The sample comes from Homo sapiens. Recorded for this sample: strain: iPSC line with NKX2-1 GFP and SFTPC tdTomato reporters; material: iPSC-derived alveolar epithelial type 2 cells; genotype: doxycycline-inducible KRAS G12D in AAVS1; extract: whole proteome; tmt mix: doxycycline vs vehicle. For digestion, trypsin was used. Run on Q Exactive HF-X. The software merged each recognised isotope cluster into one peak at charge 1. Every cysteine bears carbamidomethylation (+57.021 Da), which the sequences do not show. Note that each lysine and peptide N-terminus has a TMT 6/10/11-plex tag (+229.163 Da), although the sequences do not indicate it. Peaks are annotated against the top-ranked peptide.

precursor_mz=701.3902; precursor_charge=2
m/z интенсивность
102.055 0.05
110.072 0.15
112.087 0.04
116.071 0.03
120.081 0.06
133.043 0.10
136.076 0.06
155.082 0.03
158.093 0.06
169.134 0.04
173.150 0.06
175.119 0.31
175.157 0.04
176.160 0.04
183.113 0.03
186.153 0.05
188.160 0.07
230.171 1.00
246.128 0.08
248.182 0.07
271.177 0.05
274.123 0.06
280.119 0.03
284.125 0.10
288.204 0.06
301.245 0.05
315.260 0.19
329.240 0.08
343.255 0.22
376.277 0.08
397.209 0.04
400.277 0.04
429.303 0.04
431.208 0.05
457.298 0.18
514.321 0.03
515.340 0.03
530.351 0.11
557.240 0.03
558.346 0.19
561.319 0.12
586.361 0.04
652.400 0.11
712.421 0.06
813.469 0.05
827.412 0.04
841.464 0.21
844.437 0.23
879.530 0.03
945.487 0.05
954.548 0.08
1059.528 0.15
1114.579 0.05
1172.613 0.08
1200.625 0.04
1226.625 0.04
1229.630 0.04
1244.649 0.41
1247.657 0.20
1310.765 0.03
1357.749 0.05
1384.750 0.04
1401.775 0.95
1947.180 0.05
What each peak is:
230.171 → cleaved tag
1401.775 → parent
175.119 → y1
844.437 → y7
343.255 → b1
841.464 → b6
315.260 → a1
558.346 → b3
457.298 → b2
1059.528 → y9
561.319 → y4
530.351 → a3
284.125 → internal-PGE
133.043 → immonium C(cam)
954.548 → b7
158.093 → y1-17
712.421 → b5
288.204 → y2
271.177 → y2-17
1114.579 → b8
431.208 → y3-17
102.055 → immonium E
945.487 → y8
813.469 → a6
827.412 → y7-17
397.209 → internal-PGEL
112.087 → immonium R-17
429.303 → a2
557.240 → internal-PGELC
Interpretation: LNTPGELCIR
Confidence in the match: 0.99
Modified residues: only the fixed ones
Monoisotopic mass: 1400.7649 Da
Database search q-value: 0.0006
From protein: Medium-chain acyl-CoA ligase ACSF2, mitochondrial (ACSF2, Q96CM8)
Species: Homo sapiens
Measured neutral mass: 1400.766 Da
Residues whose order the peaks leave open: P4-G5